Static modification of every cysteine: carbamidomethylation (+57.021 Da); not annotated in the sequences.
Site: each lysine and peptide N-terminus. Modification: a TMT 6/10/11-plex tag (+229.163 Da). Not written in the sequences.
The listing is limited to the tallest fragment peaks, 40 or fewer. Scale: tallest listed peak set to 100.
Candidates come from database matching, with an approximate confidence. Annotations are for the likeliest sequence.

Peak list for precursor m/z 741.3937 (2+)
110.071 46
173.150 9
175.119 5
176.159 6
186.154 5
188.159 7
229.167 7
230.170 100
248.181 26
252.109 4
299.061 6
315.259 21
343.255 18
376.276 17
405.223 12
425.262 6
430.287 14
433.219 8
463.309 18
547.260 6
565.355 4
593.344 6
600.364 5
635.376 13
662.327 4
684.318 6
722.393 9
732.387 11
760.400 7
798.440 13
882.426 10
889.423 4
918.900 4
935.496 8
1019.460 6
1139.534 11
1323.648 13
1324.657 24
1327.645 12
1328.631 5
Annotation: y_1 (376.276) | y_2 (463.309) | y_3 (600.364) | y_4 (760.400) | y_7 (1139.534) | b_1 (343.255) | b_2 (430.287) | b_3 (593.344) | b_4 (722.393) | b_5 (882.426) | a_1 (315.259) | a_3 (565.355) | parent-H2O^2 (732.387) | imm H (110.071) | tag ion (230.170)
Rank 1: ISYECHSK
Estimated confidence: 99%
Modified residues: only the fixed ones
Chemical formula: C59[13C]8H106N14[15N]2O19S
Monoisotopic mass: 1480.7750 Da
Explained intensity: 58%
Backbone bonds with an ion: 7 of 7
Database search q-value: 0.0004
Source protein: C4b-binding protein alpha chain (C4BPA, Q28065)
Position in protein: 398-405
Measured neutral mass: 1480.773 Da
Stretches of unproven order: none

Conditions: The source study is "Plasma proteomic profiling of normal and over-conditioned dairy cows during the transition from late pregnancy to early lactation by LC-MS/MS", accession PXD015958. Biological source: Bos taurus. The study asks how the plasma proteome of dairy cows changes during the transition from late pregnancy to early lactation, and whether it differs between over-conditioned (high body condition score) and normal cows. Plasma from 5 cows per group at days -49, +7 and +21 relative to calving was measured by TMT 10plex quantitative proteomics, with a pooled internal standard in each plex. Sample conditions: strain: Holstein; material: blood plasma. Digest: trypsin. Source instrument: Q Exactive Plus.